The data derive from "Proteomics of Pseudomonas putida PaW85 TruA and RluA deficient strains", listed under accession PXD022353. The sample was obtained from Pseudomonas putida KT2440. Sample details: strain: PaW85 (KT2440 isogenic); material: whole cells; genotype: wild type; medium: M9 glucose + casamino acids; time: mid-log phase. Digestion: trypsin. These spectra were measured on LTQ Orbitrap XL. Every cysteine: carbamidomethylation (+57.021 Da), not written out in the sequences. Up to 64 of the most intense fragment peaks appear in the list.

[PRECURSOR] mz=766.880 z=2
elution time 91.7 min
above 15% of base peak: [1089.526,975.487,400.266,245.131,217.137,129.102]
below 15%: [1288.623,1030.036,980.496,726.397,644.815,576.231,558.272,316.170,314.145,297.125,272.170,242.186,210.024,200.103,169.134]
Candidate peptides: {"LMAQNPSEFDPRK": "fairly confident, 90%"}
Elemental formula: C66H105N19O21S
Intensity explained: 85%
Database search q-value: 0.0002
Protein: Fructose-1,6-bisphosphate aldolase (fba, Q88D67)
Position in protein: 291-303
Interpreted peaks:
- 129.102: y1-H2O
- 200.103: AQ internal
- 217.137: a2
- 245.131: b2
- 314.145: AQN internal
- 316.170: b3
- 400.266: y3
- 558.272: b5
- 576.231: PSEFD internal
- 644.815: y11++
- 975.487: y8
- 1089.526: y9
- 1288.623: y11